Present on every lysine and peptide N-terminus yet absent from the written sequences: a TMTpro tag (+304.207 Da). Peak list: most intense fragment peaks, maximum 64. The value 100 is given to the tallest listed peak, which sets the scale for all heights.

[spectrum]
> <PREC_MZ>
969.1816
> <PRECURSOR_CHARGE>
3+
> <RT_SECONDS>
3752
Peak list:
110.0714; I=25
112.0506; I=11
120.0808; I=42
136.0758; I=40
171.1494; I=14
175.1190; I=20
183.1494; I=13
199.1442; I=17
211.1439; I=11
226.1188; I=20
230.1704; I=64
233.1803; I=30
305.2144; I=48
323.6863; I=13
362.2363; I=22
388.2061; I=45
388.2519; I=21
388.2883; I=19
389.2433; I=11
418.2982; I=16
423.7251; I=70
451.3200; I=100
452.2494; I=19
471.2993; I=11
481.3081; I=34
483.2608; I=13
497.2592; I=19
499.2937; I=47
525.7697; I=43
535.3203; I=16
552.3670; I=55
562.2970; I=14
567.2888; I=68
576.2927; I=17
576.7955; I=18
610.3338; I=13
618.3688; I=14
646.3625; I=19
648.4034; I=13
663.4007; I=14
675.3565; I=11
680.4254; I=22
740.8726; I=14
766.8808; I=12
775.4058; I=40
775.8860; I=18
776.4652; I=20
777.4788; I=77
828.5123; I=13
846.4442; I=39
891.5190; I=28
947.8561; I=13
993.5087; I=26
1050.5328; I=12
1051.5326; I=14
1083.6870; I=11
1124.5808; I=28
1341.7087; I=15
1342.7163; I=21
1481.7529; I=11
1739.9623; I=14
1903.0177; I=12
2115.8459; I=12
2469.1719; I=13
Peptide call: M[Oxidation]FLQYYLNEQGDRVYTLK
Confidence: high, 85%
Modifications: oxidation on M1 | Molecular formula: C121[13C]14H207N27[15N]4O37S | Monoisotopic mass: 2904.5341 Da | Source protein: H/ACA ribonucleoprotein complex subunit 3 (NOP10, Q9NPE3) | Taxon: Homo sapiens | Neutral mass: 2904.523 Da | Order taken from the database: F2-Y5, L7-D12, R13-V14, Y15-L17
Ion assignments: 120.0808 F immonium | 136.0758 Y immonium | 305.2144 intact tag | 451.3200 y1 | 452.2494 b1 | 535.3203 b2-CH4SO | 648.4034 b3-CH4SO | 776.4652 b4-CH4SO | 828.5123 y4 | 947.8561 precursor-CH4SO+++ | 1083.6870 y6 | 1739.9623 y12 | 1903.0177 y13

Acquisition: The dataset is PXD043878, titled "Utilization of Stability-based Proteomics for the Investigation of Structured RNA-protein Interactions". Organism(s): Homo sapiens. Cleaved with trypsin. Mass spectrometer Orbitrap Exploris 480, fragmentation HCD.